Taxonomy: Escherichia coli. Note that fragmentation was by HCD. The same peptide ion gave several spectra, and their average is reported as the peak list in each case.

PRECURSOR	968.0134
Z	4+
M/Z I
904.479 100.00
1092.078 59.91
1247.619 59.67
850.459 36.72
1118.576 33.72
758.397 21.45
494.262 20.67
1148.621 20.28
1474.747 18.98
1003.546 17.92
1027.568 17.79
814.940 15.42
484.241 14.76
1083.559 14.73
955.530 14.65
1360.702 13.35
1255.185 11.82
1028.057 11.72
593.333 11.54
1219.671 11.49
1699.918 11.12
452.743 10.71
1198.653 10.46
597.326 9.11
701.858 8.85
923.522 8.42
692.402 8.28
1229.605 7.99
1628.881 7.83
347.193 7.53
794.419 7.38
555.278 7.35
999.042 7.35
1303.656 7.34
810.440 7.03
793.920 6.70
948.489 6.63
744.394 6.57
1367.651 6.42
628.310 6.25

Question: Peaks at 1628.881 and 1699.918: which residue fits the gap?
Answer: Observed difference: 71.037. Matching residue: alanine (A). Residue mass: 71.037.

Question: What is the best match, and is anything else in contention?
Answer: LVSDDKKDTGTIEIIAPLSGEIVNIEDVPDVVFAEK (very high, 99%)

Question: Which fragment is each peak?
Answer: 347.193: y3+, 452.743: y8++, 484.241: int. PLSGE, 494.262: y4+, 593.333: y5+, 597.326: int. PLSGEI, 692.402: y6+, 701.858: b13++, 758.397: b14++, 814.940: b15++, 850.459: b16++, 904.479: y8+, 955.530: b18++, 999.042: b19++, 1003.546: y9+, 1027.568: b20++, 1028.057: b20++ M+1, 1083.559: b21-NH3++, 1092.078: b21++, 1118.576: y10+, 1148.621: b22++, 1229.605: y11-H2O+, 1247.619: y11+, 1255.185: b24++, 1360.702: y12+, 1474.747: y13+, 1628.881: b15+, 1699.918: b16+